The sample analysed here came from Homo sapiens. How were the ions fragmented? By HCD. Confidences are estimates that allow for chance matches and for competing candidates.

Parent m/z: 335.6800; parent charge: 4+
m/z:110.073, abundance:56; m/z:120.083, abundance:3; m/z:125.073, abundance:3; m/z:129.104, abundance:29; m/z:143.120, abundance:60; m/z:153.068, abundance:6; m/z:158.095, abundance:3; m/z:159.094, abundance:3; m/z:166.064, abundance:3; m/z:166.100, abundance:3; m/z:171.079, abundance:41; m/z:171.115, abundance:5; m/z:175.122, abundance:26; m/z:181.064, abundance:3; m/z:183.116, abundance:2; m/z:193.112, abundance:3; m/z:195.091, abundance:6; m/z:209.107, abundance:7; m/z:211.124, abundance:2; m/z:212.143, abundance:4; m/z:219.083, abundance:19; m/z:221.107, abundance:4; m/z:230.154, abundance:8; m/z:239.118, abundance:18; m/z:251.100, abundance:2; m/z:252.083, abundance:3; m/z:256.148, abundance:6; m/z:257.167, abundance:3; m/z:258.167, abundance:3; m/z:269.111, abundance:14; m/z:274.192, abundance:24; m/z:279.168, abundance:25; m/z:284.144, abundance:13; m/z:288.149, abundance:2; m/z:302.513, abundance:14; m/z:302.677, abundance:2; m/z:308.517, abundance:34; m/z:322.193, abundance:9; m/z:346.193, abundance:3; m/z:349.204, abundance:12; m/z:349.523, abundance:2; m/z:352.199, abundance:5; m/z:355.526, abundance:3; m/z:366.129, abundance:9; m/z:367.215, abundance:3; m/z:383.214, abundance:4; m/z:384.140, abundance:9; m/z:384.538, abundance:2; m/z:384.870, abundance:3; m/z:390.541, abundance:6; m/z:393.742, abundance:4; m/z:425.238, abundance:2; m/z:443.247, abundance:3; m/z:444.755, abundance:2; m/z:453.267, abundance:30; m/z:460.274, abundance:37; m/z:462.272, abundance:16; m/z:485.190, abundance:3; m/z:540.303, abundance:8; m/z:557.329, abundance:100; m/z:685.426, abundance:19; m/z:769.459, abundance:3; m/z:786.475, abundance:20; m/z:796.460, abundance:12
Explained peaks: y1 +R at 175.122, y2 +V at 274.192, y3 +W at 460.274, y4 +P at 557.329, y4++ at 279.168, y5 +K at 685.426, y6 +T at 786.475, y6++ at 393.742, y7++ +H at 462.272, y7+++ at 308.517, y8+++ +M at 352.199, y9+++ +D at 390.541, b2 +GL at 171.115, y1-NH3 at 158.095, y2-NH3 at 257.167, y3-NH3 at 443.247, y4-NH3 at 540.303, y7-H2O++ at 453.267, a2 at 143.120, int HT-CO at 211.124, int TK-H2O at 212.143, int HT-H2O at 221.107, int TK at 230.154, int HT at 239.118, int PW-CO at 256.148, int MH at 269.111, int PW at 284.144, int HTK-H2O at 349.204, int HTK at 367.215, int PWV at 383.214, int DMH at 384.140, int DMHT at 485.190, Imm-H at 110.073, Imm-W at 159.094
Peptide matches:
#1 GLDMHTKPWVR: very strong, 99%
Mods: none
Molecular formula: C60H94N18O15S
Backbone bonds with an ion: 9 of 10
Taxon: Homo sapiens
Order not shown by the fragments: G1-L2